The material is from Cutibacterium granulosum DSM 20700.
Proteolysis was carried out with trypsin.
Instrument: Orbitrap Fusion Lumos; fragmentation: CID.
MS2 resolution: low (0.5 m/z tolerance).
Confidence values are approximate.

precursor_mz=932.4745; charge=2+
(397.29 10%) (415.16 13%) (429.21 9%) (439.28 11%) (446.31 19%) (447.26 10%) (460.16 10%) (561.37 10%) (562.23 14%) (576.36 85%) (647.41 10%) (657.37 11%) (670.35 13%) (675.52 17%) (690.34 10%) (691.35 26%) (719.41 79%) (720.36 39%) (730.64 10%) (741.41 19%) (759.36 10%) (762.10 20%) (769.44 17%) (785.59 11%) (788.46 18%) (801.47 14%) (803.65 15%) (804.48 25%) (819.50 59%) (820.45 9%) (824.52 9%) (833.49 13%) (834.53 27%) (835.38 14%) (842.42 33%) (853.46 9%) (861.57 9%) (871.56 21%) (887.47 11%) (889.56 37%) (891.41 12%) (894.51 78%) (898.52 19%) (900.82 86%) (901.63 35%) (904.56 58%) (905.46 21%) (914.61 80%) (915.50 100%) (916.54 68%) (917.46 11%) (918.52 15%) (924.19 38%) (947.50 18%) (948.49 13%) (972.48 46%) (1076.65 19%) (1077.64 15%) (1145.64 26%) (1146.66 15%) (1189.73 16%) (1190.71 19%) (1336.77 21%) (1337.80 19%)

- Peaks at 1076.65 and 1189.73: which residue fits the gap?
  Delta = 113.08; match: leucine or isoleucine (L/I) (residue mass 113.08).

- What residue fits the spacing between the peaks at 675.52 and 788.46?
  It works out to 112.94, which fits leucine or isoleucine (L/I) (residue mass 113.08).

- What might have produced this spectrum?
  IIDSVM[Oxidation]IELDGTDNKGK
Chance of being right: 99%

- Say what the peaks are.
    429.21 b4
  446.31 y4
  561.37 y5
  647.41 a6
  657.37 b6-H2O
  675.52 b6
  719.41 y7
  720.36 y7 isotope
  762.10 y14 2+
  788.46 b7
  819.50 y15 2+
  834.53 y8
  835.38 y8 isotope
  947.50 y9
  948.49 y9 isotope
  1076.65 y10
  1077.64 y10 isotope
  1145.64 b10
  1146.66 b10 isotope
  1189.73 y11
  1336.77 y12
  1337.80 y12 isotope

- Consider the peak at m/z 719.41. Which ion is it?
  The peak at m/z 719.41 belongs to y7, i.e. the last 7 residues (GTDNKGK), charge 1+.

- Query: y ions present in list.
  y4, y5, y7, y8, y9, y10, y11, y12, y14 and y15.